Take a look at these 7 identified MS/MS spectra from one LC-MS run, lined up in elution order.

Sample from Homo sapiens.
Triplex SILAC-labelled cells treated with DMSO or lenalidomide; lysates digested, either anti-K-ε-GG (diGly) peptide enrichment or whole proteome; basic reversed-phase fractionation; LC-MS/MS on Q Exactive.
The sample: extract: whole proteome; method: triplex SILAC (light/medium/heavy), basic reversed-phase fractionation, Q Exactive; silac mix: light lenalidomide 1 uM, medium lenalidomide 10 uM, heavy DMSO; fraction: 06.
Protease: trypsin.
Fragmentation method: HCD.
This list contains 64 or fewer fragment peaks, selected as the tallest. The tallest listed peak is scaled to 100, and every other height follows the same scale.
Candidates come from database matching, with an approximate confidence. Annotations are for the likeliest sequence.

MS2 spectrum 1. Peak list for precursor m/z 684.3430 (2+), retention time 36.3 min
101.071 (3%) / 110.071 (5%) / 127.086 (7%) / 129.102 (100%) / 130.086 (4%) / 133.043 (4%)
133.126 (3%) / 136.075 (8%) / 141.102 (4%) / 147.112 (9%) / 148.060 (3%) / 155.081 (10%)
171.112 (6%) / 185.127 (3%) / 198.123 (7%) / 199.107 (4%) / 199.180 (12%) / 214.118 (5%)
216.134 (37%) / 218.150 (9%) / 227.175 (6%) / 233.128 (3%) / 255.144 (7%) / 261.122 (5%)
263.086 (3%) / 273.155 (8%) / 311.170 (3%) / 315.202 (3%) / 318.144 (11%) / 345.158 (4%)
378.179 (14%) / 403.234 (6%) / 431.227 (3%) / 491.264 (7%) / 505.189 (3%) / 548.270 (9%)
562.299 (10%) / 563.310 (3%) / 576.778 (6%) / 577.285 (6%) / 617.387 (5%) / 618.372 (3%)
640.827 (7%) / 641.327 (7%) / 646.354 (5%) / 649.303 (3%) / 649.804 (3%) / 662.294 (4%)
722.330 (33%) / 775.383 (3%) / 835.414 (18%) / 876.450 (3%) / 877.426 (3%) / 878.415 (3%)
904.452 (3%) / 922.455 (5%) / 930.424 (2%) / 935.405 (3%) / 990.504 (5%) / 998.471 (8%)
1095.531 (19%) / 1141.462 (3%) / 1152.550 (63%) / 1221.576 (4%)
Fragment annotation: 129.102 (y1-H2O), 1152.550 (y10), 216.134 (b2), 722.330 (y6), 1095.531 (y9), 835.414 (y7), 378.179 (y3), 318.144 (int GPY), 155.081 (int GP), 562.299 (y5), 218.150 (y2), 548.270 (y9++), 147.112 (y1), 998.471 (y8), 273.155 (b3), 136.075 (Y immonium), 641.327 (y11++ M+1), 640.827 (y11++), 491.264 (y4), 255.144 (b3-H2O), 127.086 (int GP-CO), 198.123 (b2-H2O), 576.778 (y10++), 261.122 (int PY), 646.354 (b6), 990.504 (b9), 133.043 (C(cam) immonium), 130.086 (y1-NH3), 345.158 (int IC(+57.02)A), 199.107 (b2-NH3), 1221.576 (b11), 185.127 (int AL), 505.189 (int C(+57.02)ALC(+57.02)), 233.128 (int PY-CO), 431.227 (int GPYI), 877.426 (b8)
Best candidate: SKGPYIC(+57.02)ALC(+57.02)AK
Confidence in the match: 99%
Alternatives: -

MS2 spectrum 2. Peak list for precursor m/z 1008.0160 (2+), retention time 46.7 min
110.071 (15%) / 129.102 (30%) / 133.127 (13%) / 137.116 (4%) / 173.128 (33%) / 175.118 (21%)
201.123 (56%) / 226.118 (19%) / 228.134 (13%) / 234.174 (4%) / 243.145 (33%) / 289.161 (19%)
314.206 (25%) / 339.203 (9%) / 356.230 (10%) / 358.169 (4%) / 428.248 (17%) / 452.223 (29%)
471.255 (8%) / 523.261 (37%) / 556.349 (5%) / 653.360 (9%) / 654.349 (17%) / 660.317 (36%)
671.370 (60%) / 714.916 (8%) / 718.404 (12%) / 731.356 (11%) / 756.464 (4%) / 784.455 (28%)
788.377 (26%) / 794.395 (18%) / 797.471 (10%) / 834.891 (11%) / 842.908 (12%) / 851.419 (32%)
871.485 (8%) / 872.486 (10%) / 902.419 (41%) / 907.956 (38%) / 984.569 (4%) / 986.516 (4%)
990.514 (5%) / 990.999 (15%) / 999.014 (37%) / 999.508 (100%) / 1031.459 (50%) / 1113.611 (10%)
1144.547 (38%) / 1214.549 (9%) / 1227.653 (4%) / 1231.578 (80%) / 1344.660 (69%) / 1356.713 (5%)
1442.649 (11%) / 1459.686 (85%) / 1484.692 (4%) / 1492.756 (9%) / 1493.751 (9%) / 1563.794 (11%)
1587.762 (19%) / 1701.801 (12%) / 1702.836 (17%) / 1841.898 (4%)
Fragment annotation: 999.508 (precursor-NH3++), 1459.686 (y13), 1231.578 (y11), 1344.660 (y12), 671.370 (b6), 201.123 (b2), 1031.459 (y9), 902.419 (y8), 907.956 (y16++), 1144.547 (y10), 999.014 (precursor-H2O++), 523.261 (y4), 660.317 (y5), 243.145 (int NK), 173.128 (a2), 851.419 (y15++), 452.223 (y3), 784.455 (b7), 788.377 (y7), 314.206 (b3), 175.118 (y1), 289.161 (y2), 794.395 (y14++), 428.248 (b4), 654.349 (b6-NH3), 110.071 (H immonium), 228.134 (int LN), 842.908 (y15-NH3++), 1442.649 (y13-NH3), 1563.794 (b15), 731.356 (y6), 1113.611 (b10), 356.230 (int LNK), 653.360 (b6-H2O), 1214.549 (y11-NH3), 471.255 (int LNKD), 871.485 (b8), 556.349 (b5), 756.464 (a7), 358.169 (int NKD), 984.569 (b9), 1227.653 (b11)
Best candidate: SLLNKDLSLENGAHAYNR
Confidence in the match: 99%
Alternatives: -

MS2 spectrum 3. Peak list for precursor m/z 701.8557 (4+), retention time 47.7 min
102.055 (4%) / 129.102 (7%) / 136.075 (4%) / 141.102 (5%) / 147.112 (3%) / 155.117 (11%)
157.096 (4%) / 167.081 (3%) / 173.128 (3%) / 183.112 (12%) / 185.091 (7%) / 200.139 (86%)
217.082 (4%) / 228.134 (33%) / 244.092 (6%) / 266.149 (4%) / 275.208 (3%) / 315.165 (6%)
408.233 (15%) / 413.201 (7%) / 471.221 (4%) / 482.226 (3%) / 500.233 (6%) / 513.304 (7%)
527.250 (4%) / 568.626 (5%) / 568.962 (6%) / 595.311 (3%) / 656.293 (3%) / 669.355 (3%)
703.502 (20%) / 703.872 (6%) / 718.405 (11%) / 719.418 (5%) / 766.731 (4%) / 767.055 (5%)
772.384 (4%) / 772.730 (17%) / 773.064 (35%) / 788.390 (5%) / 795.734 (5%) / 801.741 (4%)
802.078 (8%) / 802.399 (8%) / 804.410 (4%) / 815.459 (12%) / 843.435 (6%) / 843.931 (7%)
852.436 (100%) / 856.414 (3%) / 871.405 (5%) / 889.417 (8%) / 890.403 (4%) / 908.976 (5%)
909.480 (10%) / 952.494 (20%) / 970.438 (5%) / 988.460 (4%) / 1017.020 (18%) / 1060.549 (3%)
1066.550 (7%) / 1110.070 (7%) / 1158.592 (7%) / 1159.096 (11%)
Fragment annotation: 852.436 (y17++), 200.139 (a2), 773.064 (y23+++ M+1), 228.134 (b2), 952.494 (y19++), 1017.020 (y20++), 772.730 (y23+++), 408.233 (y8++), 815.459 (y8), 1159.096 (y23++ M+1), 718.405 (y7), 909.480 (y18++ M+1), 802.078 (y24+++ M+1), 413.201 (int PSVE), 843.931 (y17-NH3++), 1158.592 (y23++), 129.102 (y1-H2O), 1066.550 (y21++), 1110.070 (y22++), 185.091 (int SP), 500.233 (int PSVES), 568.962 (y17+++ M+1), 315.165 (b3), 843.435 (y17-H2O++), 970.438 (b10-H2O), 908.976 (y18++), 568.626 (y17+++), 102.055 (E immonium), 217.082 (int ES), 471.221 (b5-H2O), 157.096 (int SP-CO), 988.460 (b10), 772.384 (b8), 801.741 (y24+++), 147.112 (y1), 595.311 (y12-H2O++), 275.208 (y2), 167.081 (int SP-H2O), 656.293 (b7-NH3)
Best candidate: NISSSPSVESLPGGREFTGSPPSSATKK
Confidence in the match: 99%
Alternatives: -

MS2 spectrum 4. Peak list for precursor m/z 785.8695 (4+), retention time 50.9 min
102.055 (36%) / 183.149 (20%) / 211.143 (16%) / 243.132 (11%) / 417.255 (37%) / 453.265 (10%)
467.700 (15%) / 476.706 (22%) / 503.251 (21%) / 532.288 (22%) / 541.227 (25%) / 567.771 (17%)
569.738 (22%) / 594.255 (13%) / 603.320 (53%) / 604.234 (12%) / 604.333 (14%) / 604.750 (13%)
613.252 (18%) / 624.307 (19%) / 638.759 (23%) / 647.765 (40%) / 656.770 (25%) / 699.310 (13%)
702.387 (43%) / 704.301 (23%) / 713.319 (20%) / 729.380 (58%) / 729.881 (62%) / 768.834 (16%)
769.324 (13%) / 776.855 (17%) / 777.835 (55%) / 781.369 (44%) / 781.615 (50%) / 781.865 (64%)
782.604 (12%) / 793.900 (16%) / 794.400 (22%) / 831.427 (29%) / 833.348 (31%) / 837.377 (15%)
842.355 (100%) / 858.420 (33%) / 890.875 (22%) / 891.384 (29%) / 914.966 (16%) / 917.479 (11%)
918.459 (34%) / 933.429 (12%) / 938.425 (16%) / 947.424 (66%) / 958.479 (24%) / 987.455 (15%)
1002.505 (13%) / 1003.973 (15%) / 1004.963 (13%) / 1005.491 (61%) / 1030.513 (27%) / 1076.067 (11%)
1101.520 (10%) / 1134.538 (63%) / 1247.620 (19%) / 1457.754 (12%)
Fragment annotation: 842.355 (b15++), 947.424 (b17++), 781.865 (precursor-NH3++++ M+1), 1134.538 (y10), 729.881 (y13++ M+1), 1005.491 (y9), 729.380 (y13++), 777.835 (b14++), 603.320 (y5), 781.615 (precursor-NH3++++), 781.369 (precursor-H2O++++), 702.387 (y6), 647.765 (b12-H2O++), 417.255 (y3), 102.055 (a1), 918.459 (y8), 858.420 (y15++), 833.348 (b15-H2O++), 831.427 (y7), 891.384 (b16++ M+1), 1030.513 (y19++), 656.770 (b12++), 541.227 (b9++), 958.479 (y17++), 704.301 (b13-H2O++), 476.706 (b8++), 569.738 (b10++), 890.875 (b16++), 532.288 (y4), 794.400 (y14++ M+1), 503.251 (y9++), 713.319 (b13++), 183.149 (int PL-CO), 624.307 (y11++), 1247.620 (y11), 613.252 (b11++), 567.771 (y10++), 211.143 (int PL), 938.425 (b17-H2O++), 914.966 (y16++), 768.834 (b14-H2O++), 793.900 (y14++), 467.700 (b8-H2O++), 1003.973 (b18++), 837.377 (b7), 769.324 (b14-NH3++), 594.255 (b16+++), 604.750 (b11-NH3++), 1457.754 (y13), 243.132 (int EI)
Best candidate: EDEIRGHDEGSSLEEPLIESSEVADNRK
Confidence in the match: 99%
Alternatives: -

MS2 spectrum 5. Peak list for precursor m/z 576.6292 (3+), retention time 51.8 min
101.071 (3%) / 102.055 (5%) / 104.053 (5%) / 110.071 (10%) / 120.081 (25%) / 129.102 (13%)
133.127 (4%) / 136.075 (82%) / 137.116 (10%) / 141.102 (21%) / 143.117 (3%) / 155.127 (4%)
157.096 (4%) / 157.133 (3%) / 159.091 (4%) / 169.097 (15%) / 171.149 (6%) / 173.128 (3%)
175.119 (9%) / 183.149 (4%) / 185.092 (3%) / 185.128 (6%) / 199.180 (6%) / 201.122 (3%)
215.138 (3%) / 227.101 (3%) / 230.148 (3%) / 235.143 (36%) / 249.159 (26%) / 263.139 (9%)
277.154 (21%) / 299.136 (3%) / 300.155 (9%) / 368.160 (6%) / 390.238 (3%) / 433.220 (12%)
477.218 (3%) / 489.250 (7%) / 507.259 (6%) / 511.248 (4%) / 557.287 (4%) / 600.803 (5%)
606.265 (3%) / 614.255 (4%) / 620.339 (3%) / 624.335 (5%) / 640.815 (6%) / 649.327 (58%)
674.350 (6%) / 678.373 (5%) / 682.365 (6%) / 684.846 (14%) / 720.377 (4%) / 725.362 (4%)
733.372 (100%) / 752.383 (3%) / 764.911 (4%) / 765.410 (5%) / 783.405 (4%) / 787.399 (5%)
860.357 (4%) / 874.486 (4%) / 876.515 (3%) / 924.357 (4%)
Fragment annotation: 733.372 (y12++), 136.075 (Y immonium), 649.327 (y10++), 235.143 (a2), 120.081 (F immonium), 141.102 (int PA-CO), 169.097 (int PA), 684.846 (y11++), 175.119 (y1), 263.139 (b2), 489.250 (y12+++), 640.815 (y10-NH3++), 600.803 (y9++), 102.055 (E immonium), 557.287 (y8++), 157.096 (int PS-CO), 185.092 (int PS)
Best candidate: VYPAPSYTREEIFR
Confidence in the match: 90%
Alternatives: -

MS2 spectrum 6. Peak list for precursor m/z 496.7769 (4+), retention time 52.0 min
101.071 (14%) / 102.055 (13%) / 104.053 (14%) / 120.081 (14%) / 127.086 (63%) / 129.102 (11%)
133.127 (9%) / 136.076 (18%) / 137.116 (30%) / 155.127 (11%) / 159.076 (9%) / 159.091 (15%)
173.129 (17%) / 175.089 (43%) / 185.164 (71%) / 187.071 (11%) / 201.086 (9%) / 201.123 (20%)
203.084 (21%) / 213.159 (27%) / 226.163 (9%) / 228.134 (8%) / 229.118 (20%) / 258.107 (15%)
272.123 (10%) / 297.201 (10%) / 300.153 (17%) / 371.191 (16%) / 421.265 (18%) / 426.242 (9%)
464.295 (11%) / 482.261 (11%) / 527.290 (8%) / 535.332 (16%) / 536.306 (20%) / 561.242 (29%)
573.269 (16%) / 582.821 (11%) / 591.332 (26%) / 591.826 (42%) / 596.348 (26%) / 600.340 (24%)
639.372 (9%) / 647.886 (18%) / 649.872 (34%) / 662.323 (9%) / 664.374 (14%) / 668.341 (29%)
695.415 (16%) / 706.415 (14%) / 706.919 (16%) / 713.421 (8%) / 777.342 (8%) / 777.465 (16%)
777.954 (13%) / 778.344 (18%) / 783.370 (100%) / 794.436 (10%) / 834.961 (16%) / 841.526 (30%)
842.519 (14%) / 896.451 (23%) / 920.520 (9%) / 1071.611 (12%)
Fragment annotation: 175.089 (a2), 591.826 (y10-NH3++), 649.872 (y11++), 841.526 (y7), 668.341 (b7-H2O), 591.332 (y10-H2O++), 600.340 (y10++), 896.451 (b9-NH3), 203.084 (b2), 536.306 (y9++), 421.265 (y7++), 300.153 (int LDA), 834.961 (y15++), 695.415 (int PVKRVD), 706.919 (y12++ M+1), 371.191 (int LDAA), 573.269 (b6), 258.107 (int DAA), 706.415 (y12++), 104.053 (M immonium), 101.071 (Q immonium), 102.055 (E immonium), 1071.611 (y9), 129.102 (y1-H2O)
Best candidate: AMLDAALVQTEPVKRVDK
Confidence in the match: 90%
Alternatives: -

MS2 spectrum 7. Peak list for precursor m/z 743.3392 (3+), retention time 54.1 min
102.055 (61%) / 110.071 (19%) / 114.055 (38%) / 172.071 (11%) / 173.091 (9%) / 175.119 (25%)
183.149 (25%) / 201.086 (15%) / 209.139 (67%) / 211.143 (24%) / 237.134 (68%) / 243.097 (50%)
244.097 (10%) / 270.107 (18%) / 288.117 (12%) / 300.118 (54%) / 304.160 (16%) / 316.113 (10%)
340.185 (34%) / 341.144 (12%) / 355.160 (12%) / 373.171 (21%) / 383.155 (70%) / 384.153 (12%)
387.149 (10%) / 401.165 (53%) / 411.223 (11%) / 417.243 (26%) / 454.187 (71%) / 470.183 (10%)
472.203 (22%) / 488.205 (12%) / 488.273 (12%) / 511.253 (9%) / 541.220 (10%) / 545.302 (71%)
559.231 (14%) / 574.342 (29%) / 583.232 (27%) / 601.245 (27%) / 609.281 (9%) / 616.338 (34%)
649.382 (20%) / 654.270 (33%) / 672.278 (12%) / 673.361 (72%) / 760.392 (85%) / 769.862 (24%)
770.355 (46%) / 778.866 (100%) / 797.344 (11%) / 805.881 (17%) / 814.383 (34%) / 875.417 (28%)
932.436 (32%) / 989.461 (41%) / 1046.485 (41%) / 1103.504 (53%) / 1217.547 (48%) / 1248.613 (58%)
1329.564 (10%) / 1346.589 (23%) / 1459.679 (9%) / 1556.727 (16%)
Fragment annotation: 778.866 (y17++), 760.392 (y8), 673.361 (y7), 545.302 (y5), 454.187 (b5-H2O), 383.155 (b4-H2O), 102.055 (E immonium), 300.118 (b3), 401.165 (b4), 1103.504 (y13), 243.097 (b2), 1217.547 (y14), 770.355 (y17-NH3++), 1046.485 (y12), 989.461 (y11), 114.055 (b1), 340.185 (int PLE), 616.338 (y6), 814.383 (y18++), 654.270 (b7-H2O), 932.436 (y10), 875.417 (y9), 601.245 (b6), 583.232 (b6-H2O), 417.243 (y3), 175.119 (y1), 183.149 (int PL-CO), 211.143 (int PL), 769.862 (y17-H2O++), 1346.589 (y15), 472.203 (b5), 373.171 (a4), 270.107 (int EGT-H2O), 304.160 (y2), 1556.727 (y17), 201.086 (int AE), 672.278 (b7), 288.117 (int EGT), 172.071 (int NG), 411.223 (int EAPL), 1329.564 (y15-NH3), 173.091 (int TA), 511.253 (int PLENG), 609.281 (y14++), 1459.679 (y16)
Best candidate: (+42.01)-AEGTAEAPLENGGGGDSGAGALER
Confidence in the match: 99%
Alternatives: -